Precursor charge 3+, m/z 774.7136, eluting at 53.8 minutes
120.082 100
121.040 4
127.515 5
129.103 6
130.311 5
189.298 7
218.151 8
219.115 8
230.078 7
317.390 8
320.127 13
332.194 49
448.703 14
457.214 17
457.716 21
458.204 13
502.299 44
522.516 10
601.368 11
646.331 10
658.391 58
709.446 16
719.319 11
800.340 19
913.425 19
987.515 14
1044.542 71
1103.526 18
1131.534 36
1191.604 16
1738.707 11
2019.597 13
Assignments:
y2 +AK: 218.151
y3 +N: 332.194
y5 +GI: 502.299
y6 +V: 601.368
y7 +G: 658.391
y10 +DVD: 987.515
y11 +G: 1044.542
y12 +F: 1191.604
b4: 458.204
b7 +PMN: 800.340
b8 +L: 913.425
b8++: 457.214
b10 +FA: 1131.534
y1-H2O: 129.103
b8-NH3++: 448.703
int FA: 219.115
int FGD: 320.127
immonium F: 120.082
Top hit: GERDPMNLFAFGDVDGVGINAK
Confidence: very strong
Calculated monoisotopic mass: 2321.1110 Da
Share of listed intensity explained: 78%
Bonds covered: 11 of 21
Organism: Homo sapiens
Precursor neutral mass: 2321.119 Da
Order taken from the database: G1-D4, P5-N7, F9-A10, D13-D15, G18-I19, A21-K22

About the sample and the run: organism=Homo sapiens. Dissociation method: HCD.